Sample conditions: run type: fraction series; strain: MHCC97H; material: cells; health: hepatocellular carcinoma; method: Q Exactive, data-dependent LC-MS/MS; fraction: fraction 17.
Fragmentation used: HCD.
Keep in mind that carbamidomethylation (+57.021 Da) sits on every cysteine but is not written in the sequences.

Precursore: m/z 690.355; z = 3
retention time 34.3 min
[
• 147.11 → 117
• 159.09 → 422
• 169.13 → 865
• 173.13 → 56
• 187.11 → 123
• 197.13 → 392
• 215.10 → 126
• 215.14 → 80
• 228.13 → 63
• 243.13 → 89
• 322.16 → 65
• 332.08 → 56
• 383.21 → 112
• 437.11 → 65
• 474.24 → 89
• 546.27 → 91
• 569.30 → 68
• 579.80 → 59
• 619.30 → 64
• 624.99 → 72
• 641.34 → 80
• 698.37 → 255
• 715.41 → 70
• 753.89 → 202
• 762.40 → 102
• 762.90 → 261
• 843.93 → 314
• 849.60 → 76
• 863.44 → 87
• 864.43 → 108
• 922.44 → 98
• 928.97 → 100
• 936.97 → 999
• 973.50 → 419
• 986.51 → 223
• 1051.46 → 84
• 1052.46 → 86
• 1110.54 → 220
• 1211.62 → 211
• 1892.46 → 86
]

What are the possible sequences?
PVWYQALTHGLNEEQRK (0.99)

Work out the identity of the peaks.
y1	147.11
W immonium	159.09
a2	169.13
b2	197.13
internal LT	215.14
internal LN	228.13
b3	383.21
b4	546.27
y15+++	624.99
y12++	698.37
y13-NH3++	753.89
y13++	762.40
y14++	843.93
y15++	936.97
y8	973.50
y16++	986.51
y9	1110.54
y10	1211.62